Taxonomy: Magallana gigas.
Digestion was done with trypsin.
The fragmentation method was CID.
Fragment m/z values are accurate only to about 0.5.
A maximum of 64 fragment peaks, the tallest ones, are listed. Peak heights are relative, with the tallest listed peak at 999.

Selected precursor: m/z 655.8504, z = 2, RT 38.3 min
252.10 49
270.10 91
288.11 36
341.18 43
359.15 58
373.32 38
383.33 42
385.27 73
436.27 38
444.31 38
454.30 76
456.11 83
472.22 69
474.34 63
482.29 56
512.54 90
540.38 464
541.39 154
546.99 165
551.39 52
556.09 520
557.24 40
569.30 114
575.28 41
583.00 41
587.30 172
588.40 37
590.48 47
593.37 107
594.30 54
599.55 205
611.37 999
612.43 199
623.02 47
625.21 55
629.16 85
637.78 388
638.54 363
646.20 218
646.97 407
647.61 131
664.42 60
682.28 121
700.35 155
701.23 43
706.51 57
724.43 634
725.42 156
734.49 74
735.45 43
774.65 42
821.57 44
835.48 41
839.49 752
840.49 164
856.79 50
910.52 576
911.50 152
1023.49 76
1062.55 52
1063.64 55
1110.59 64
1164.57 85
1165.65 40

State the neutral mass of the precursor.
1309.686 Da, where the mass equals 2 times (m/z − 1.00728).

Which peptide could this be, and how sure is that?
1. LSSLADLPETHK, probability 0.99

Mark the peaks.
385.27 -> y3 +THK | 611.37 -> y5 +PE | 724.43 -> y6 +L | 839.49 -> y7 +D | 910.52 -> y8 +A | 456.11 -> y8++ | 1023.49 -> y9 +L | 512.54 -> y9++ | 1110.59 -> y10 +S | 556.09 -> y10++ | 599.55 -> y11++ +S | 288.11 -> b3 +LSS | 472.22 -> b5 +LA | 587.30 -> b6 +D | 700.35 -> b7 +L | 1164.57 -> b11 | 593.37 -> y5-H2O | 706.51 -> y6-H2O | 546.99 -> y10-H2O++ | 270.10 -> b3-H2O | 383.33 -> b4-H2O | 454.30 -> b5-H2O | 569.30 -> b6-H2O | 373.32 -> a4 | 444.31 -> a5 | 646.97 -> prec-H2O++ | 588.40 -> b6 isotope | 612.43 -> y5 isotope | 701.23 -> b7 isotope | 725.42 -> y6 isotope | 840.49 -> y7 isotope | 911.50 -> y8 isotope | 1165.65 -> b11 isotope

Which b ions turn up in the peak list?
b3, b5, b6, b7 and b11.

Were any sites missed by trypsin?
No.

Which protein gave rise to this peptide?
Short-chain specific acyl-CoA dehydrogenase, mitochondrial (CGI_10025345, K1QSA2), residues 46 to 57 (other genes whose proteins hold it: 1).

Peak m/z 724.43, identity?
The signal at m/z 724.43 corresponds to y6, namely the last 6 residues (LPETHK), charge 1+.